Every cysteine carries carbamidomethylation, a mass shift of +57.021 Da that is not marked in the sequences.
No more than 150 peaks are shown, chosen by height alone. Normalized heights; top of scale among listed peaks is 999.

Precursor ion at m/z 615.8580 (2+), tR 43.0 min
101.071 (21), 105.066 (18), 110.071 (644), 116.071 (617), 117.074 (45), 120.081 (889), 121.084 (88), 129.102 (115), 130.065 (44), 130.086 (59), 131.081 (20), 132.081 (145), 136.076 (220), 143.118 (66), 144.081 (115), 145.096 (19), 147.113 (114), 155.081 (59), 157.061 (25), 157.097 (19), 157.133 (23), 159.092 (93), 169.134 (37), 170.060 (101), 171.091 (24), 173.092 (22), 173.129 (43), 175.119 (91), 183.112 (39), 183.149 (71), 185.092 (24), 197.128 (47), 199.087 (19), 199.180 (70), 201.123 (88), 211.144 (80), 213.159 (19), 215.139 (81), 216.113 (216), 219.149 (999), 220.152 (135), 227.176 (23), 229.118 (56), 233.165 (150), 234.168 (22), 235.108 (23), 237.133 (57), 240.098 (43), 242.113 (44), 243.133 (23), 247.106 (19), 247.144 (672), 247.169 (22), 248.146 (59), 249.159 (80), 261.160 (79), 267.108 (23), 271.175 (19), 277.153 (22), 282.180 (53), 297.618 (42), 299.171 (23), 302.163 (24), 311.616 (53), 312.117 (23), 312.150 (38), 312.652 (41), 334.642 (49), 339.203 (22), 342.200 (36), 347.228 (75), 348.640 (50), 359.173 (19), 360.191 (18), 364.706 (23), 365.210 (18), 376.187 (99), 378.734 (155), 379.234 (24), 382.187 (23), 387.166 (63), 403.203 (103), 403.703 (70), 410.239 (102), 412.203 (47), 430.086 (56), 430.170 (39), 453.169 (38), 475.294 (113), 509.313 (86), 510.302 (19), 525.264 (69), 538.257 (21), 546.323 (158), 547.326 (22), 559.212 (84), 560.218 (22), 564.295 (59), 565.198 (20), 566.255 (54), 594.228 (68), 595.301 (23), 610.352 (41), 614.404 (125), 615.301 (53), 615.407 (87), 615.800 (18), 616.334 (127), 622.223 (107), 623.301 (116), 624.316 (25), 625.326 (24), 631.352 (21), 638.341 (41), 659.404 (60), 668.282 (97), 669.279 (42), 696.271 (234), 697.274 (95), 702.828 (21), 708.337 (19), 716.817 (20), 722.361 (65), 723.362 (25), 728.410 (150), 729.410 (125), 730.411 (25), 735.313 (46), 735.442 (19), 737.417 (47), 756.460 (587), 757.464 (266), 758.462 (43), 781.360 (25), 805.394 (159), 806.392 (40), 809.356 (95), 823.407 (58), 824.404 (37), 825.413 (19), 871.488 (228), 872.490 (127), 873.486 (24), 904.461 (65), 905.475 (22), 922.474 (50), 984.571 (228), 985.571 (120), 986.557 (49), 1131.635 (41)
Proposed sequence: VFLDPLAGAVTK
ID confidence: firm, 99%
Modified residues: none; Monoisotopic mass: 1229.7020 Da; Share of listed intensity explained: 41%; Observed mass: 1229.701 Da
Peak labels:
120.08 F immonium
121.08 F immonium iso1
129.10 y1-H2O
130.09 y1-NH3
147.11 y1
219.15 a2
220.15 a2 iso1
247.14 b2
248.15 b2 iso1
282.18 PLA internal
299.17 AGAV internal
339.20 PLAG internal
347.23 y3
376.19 FLD internal
378.73 y8^2
379.23 y8^2 iso1
410.24 PLAGA internal
546.32 y6
547.33 y6 iso1
659.40 y7
756.46 y8
757.46 y8 iso1
758.46 y8 iso2
871.49 y9
872.49 y9 iso1
873.49 y9 iso2
984.57 y10
985.57 y10 iso1
1131.64 y11

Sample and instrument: The biological material was derived from Homo sapiens. Experimental condition: run type: fraction series; strain: MHCC97H; material: cells; health: hepatocellular carcinoma; method: Q Exactive, data-dependent LC-MS/MS. The spectra were recorded with HCD fragmentation.